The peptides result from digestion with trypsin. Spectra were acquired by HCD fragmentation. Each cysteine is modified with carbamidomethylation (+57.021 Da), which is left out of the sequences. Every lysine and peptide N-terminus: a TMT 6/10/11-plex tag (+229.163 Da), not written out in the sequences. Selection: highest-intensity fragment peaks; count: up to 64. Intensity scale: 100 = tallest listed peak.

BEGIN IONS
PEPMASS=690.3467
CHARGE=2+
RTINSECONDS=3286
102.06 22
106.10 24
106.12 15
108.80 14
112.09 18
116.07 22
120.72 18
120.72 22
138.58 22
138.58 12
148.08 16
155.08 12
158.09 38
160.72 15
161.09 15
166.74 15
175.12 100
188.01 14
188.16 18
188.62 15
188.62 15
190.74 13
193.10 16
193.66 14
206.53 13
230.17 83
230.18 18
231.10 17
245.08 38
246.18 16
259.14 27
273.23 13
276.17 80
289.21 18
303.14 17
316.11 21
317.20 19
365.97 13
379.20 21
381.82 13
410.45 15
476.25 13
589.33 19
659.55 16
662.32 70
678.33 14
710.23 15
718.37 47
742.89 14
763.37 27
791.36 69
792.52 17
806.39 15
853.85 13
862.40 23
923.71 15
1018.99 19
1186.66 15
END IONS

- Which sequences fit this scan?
  STEDEAIETR
P(correct): 0.99

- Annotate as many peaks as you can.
  175.12 = y1; 276.17 = y2; 589.33 = y5; 718.37 = y6; 317.20 = b1; 662.32 = b4; 791.36 = b5; 862.40 = b6; 158.09 = y1-NH3; 259.14 = y2-NH3; 289.21 = a1; 763.37 = a5; 316.11 = DEA internal; 102.06 = immonium E; 112.09 = immonium R-NH3; 230.17 = whole tag

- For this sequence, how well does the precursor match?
  The error is +0.7 ppm, given a calculated m/z of 690.3462.